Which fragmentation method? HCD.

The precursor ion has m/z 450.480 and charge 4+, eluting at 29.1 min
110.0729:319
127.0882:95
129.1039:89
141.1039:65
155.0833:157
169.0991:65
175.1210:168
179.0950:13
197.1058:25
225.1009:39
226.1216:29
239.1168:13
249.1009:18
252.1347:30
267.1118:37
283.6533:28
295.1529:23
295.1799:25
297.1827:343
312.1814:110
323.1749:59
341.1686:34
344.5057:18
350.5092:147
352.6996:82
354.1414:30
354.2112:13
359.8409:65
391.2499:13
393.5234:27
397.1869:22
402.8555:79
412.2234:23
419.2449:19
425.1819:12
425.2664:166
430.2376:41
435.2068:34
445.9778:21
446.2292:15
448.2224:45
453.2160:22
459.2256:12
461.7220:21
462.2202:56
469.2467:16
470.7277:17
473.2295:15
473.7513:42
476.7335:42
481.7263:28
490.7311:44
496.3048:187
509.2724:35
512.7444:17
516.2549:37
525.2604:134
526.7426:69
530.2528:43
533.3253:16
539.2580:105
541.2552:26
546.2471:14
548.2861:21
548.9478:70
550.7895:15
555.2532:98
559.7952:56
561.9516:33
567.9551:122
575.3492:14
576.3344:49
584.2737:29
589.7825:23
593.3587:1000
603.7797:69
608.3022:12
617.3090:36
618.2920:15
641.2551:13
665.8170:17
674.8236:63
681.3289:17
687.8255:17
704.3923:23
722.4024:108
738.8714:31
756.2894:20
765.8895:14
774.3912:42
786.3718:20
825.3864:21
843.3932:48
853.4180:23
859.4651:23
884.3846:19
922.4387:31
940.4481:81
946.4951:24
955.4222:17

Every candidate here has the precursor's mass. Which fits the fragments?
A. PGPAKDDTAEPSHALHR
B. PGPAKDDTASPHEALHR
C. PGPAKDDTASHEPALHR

The answer is C, PGPAKDDTASHEPALHR. b and y ions matched: 23 for A, 27 for B and 34 for C.

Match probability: 99%
Assignments: y(1) at 175.1210; y(2) at 312.1814; y(3) at 425.2664; y(4) at 496.3048; y(5) at 593.3587; y(5)^2 at 297.1827; y(6) at 722.4024; y(7) at 859.4651; y(7)^2 at 430.2376; y(8) at 946.4951; y(8)^2 at 473.7513; y(9)^2 at 509.2724; y(10)^2 at 559.7952; y(11)^2 at 617.3090; y(12)^2 at 674.8236; y(13)^2 at 738.8714; y(14)^2 at 774.3912; y(15)^3 at 548.9478; y(16)^3 at 567.9551; b(2) at 155.0833; b(3) at 252.1347; b(4) at 323.1749; b(6)^2 at 283.6533; b(7) at 681.3289; b(7)^2 at 341.1686; b(9) at 853.4180; b(10) at 940.4481; b(10)^2 at 470.7277; b(11)^2 at 539.2580; b(11)^3 at 359.8409; b(12)^2 at 603.7797; b(12)^3 at 402.8555; b(13)^3 at 435.2068; b(14)^2 at 687.8255; y(2)-NH3 at 295.1529; y(5)-NH3 at 576.3344; y(6)-H2O at 704.3923; y(6)-H2O^2 at 352.6996; y(10)-H2O^2 at 550.7895; y(11)-H2O^2 at 608.3022; y(12)-H2O^2 at 665.8170; b(6)-H2O at 548.2861; b(10)-H2O at 922.4387; b(10)-H2O^2 at 461.7220; b(11)-H2O^2 at 530.2528; a(2) at 127.0882; a(4) at 295.1799; precursor-H2O^4 at 445.9778; precursor-NH3^4 at 446.2292; PA-CO internal at 141.1039; PA internal at 169.0991; SH-CO internal at 197.1058; SH internal at 225.1009; GPA internal at 226.1216; HE-CO internal at 239.1168; HE-H2O internal at 249.1009; HE internal at 267.1118; TASH internal at 397.1869; PAKD internal at 412.2234; PALH internal at 419.2449; ASHE internal at 425.1819; imm. H at 110.0729